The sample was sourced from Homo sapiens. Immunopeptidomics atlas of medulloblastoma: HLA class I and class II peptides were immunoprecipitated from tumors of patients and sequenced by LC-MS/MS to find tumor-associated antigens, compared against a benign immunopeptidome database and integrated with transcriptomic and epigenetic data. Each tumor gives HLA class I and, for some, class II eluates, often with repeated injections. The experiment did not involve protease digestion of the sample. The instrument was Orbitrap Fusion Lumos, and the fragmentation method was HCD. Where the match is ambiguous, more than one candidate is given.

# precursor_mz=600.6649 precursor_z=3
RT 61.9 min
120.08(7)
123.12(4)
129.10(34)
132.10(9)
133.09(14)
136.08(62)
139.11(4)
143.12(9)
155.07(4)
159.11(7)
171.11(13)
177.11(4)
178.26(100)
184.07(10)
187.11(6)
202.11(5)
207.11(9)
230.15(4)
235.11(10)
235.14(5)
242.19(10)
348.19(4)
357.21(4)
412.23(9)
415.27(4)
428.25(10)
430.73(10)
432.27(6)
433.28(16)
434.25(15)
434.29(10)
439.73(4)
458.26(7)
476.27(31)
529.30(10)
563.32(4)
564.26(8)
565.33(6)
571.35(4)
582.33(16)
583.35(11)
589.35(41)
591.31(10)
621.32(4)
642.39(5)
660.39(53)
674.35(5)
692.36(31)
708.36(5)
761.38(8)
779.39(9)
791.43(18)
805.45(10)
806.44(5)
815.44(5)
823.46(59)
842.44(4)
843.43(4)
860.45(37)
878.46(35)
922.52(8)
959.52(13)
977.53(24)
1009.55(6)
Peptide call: VATKYEVSVYALKDTL
Confidence: very strong
Modified residues: none | Molecular formula: C83H134N18O26 | Backbone bonds with an ion: 10 of 15 | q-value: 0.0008 | Taxon: Homo sapiens | Neutral mass: 1798.973 Da | Residues whose order the peaks leave open: V1-A2, T3-Y5, K13-T15
Peak assignments: 132.10 [y1] | 136.08 [imm. Y] | 143.12 [a2] | 159.11 [int VS-28] | 171.11 [b2] | 187.11 [int VS] | 207.11 [int YA-28] | 230.15 [int TK] | 235.11 [int YA] | 242.19 [int LK] | 348.19 [int YAL] | 357.21 [int LKD] | 412.23 [y7(2+)] | 428.25 [int ALKD] | 430.73 [b8-18(2+)] | 439.73 [b8(2+)] | 458.26 [y4-18] | 476.27 [y4] | 563.32 [b5] | 571.35 [y5-18] | 589.35 [y5] | 642.39 [y6-18] | 660.39 [y6] | 674.35 [b6-18] | 692.36 [b6] | 791.43 [b7] | 805.45 [y7-18] | 815.44 [y14(2+)] | 823.46 [y7] | 842.44 [y15-17(2+)] | 860.45 [b8-18] | 878.46 [b8] | 922.52 [y8] | 959.52 [b9-18] | 977.53 [b9] | 1009.55 [y9]